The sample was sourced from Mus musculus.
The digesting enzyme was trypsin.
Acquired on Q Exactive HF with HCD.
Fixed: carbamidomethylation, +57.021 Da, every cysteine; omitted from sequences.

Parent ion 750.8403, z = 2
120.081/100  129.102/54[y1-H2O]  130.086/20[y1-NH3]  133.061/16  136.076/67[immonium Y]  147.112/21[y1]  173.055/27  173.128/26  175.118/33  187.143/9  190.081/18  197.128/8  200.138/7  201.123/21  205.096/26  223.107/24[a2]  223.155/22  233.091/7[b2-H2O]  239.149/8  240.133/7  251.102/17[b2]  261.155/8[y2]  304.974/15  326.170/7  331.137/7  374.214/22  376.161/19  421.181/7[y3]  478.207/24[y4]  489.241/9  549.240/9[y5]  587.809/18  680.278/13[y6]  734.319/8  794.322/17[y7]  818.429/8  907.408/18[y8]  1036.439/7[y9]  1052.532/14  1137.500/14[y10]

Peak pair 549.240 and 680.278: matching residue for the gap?
Gap: 131.038 | Match: methionine (M) | Residue mass: 131.040

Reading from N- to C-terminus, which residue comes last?
It is lysine (K).

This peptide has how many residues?
Length: 13 residues.

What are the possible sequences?
YSLTELNMAGCNK
Estimated probability: 99%

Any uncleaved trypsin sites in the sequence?
Zero missed sites.

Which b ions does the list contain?
b2.